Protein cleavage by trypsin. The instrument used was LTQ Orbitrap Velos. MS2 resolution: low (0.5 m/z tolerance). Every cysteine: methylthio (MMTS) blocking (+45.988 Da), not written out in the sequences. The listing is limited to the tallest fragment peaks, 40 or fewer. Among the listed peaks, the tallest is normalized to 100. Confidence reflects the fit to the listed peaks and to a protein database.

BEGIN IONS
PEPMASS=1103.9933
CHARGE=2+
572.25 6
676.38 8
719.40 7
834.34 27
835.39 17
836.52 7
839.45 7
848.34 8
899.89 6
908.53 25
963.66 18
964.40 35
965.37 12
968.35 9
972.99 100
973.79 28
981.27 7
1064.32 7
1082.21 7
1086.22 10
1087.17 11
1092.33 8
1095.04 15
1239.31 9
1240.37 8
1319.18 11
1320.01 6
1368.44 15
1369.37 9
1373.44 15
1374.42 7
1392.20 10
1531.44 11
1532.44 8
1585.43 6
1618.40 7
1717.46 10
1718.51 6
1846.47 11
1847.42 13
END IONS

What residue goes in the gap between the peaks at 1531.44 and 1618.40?
The separation is 86.96, consistent with serine (S) at residue mass 87.03.

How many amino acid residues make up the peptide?
Length: 18 residues.

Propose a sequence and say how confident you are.
* FDEGRNDFEEEYSVETIK - high

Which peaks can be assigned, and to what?
676.38 is y6 | 839.45 is y7 +Y | 968.35 is y8 +E | 1373.44 is y11 +FEE | 908.53 is y15++ | 972.99 is y16++ +E | 719.40 is b6 | 834.34 is b7 +D | 981.27 is b8 +F | 1239.31 is b10 +EE | 1368.44 is b11 +E | 1531.44 is b12 +Y | 1618.40 is b13 +S | 1717.46 is b14 +V | 1846.47 is b15 +E | 572.25 is y5-NH3 | 1585.43 is y13-NH3 | 1092.33 is b9-H2O | 1082.21 is a9 | 964.40 is b8-NH3 or y16-H2O++ | 1095.04 is p-H2O++ | 835.39 is b7 M+1 | 1240.37 is b10 M+1 | 1369.37 is b11 M+1 | 1374.42 is y11 M+1 | 1532.44 is b12 M+1 | 1718.51 is b14 M+1 | 1847.42 is b15 M+1

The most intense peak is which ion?
m/z 972.99 is y16++: the last 16 residues (EGRNDFEEEYSVETIK), charge 2+.

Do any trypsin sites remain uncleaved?
Missed cleavages: 1; C-terminal to R5.

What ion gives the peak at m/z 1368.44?
For m/z 1368.44, the assignment is b11: the first 11 residues (FDEGRNDFEEE), charge 1+.

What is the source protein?
Protein disulfide-isomerase (BEMITA_LOCUS9406, A0A9P0AFJ2), residues 208 to 225.